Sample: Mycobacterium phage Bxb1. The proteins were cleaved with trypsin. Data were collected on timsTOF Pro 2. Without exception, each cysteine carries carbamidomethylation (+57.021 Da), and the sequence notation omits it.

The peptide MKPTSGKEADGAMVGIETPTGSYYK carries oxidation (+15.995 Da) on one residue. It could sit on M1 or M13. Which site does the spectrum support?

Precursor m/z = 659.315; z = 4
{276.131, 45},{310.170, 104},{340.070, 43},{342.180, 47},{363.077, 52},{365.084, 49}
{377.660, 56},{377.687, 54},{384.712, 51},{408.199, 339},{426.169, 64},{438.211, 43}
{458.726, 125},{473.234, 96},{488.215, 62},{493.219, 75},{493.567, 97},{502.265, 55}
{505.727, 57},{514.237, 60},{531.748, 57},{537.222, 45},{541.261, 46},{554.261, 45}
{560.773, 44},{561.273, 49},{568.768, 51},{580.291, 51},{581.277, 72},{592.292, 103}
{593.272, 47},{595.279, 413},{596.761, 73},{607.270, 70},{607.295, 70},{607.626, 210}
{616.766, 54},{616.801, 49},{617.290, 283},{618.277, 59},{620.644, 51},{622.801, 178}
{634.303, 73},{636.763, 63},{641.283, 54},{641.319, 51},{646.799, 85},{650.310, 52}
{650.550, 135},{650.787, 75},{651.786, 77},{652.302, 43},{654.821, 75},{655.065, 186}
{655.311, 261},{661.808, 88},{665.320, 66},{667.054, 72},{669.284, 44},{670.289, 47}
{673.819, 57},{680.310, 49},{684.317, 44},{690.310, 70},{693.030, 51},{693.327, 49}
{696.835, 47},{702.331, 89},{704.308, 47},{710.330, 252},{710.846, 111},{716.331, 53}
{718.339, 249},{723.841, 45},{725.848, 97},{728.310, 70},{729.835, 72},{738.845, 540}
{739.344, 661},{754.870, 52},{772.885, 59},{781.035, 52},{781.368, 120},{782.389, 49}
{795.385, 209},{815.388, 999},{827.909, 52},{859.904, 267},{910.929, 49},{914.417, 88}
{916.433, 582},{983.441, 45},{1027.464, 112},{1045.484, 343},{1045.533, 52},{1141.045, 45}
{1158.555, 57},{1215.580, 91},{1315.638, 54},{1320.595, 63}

The residue carrying it is M1: M[Oxidation]KPTSGKEADGAMVGIETPTGSYYK. Evidence: b8++ at 438.211, b5 at 561.273 and b12++ at 595.279. Fits M1. Does not fit M13.

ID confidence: secure
Assigned peaks: {"408.20": "y7++", "438.21": "b8++", "458.73": "y8++", "473.23": "y3", "514.24": "y9-H2O++", "561.27": "b5", "595.28": "b12++", "607.30": "b18+++", "617.29": "y5", "651.79": "b13-H2O++", "654.82": "parent-H2O++++", "655.07": "parent-NH3++++", "655.31": "parent-NH3++++ isotope", "669.28": "internal PTGSYY", "710.33": "b14++", "718.34": "y6", "729.84": "b15-H2O++", "738.85": "b15++", "739.34": "b15++ isotope", "795.39": "b16++", "815.39": "y7", "859.90": "b17++", "916.43": "y8", "1027.46": "y9-H2O", "1045.48": "y9", "1158.56": "y10", "1215.58": "y11", "1320.60": "b13"}